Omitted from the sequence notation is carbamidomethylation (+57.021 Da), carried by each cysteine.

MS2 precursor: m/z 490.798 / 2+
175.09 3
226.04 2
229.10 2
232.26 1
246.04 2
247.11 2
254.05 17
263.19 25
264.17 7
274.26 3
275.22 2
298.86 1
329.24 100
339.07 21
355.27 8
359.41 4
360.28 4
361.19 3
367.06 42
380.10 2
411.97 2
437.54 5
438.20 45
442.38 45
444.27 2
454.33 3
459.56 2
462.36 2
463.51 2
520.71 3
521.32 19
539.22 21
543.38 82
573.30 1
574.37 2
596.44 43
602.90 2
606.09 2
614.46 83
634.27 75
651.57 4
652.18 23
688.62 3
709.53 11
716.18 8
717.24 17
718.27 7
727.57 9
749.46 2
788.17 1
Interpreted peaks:
175.09: y1+
329.24: y3+
442.38: y4+
543.38: y5+
614.46: y6+
727.57: y7+
254.05: b3+
367.06: b4+
438.20: b5+
539.22: b6+
652.18: b7+
749.46: b8+
263.19: y5-H2O++
709.53: y7-H2O+
521.32: b6-H2O+
339.07: a4+
Best candidate: [+26.0157]-GGLIATLPGR
Match probability: 0.85
Not ruled out: nothing close
Modified residues: an acetaldehyde adduct on the N-terminus
Bond coverage: 7 of 9
Neutral mass: 979.581 Da

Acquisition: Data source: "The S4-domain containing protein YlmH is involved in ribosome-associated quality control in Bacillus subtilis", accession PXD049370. Organism of origin: Bacillus subtilis subsp. subtilis str. 168. Conditions of this sample: strain: 168; material: cells; medium: LB; extract: anti-FLAG affinity pull-down, in-gel tryptic digest. Proteolytic enzyme: trypsin. Instrument: Q Exactive Plus. The fragment scans are low resolution (about ±0.5 m/z).